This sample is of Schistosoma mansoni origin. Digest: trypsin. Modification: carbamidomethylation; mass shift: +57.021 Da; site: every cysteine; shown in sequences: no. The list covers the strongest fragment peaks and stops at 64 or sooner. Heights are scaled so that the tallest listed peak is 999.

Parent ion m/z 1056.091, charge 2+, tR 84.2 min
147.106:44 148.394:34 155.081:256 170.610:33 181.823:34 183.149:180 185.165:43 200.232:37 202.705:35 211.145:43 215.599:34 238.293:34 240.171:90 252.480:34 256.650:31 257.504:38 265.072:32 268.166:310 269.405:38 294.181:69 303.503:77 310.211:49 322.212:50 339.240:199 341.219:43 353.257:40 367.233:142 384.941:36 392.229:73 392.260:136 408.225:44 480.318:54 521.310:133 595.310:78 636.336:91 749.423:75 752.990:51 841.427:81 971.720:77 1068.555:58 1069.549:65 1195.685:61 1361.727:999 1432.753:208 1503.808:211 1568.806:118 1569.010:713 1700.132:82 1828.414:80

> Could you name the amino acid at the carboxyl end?
Lysine (K).

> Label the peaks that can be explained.
y2 294.181 | y3 408.225 | y4 521.310 | y5 636.336 | y6 749.423 | y12 1361.727 | y13 1432.753 | y14 1503.808 | b2 155.081 | b3 268.166 | b4 367.233 | b5 480.318 | a3 240.171 | a4 339.240 | internal-PI-CO 183.149 | internal-PI 211.145 | internal-PIV 310.211 | internal-VLQ 341.219

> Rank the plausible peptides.
  GPIVLQAAPDLSSLIDLNFK | almost certain, 99%

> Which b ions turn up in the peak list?
b2, b3, b4 and b5.

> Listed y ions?
y2, y3, y4, y5, y6, y12, y13 and y14.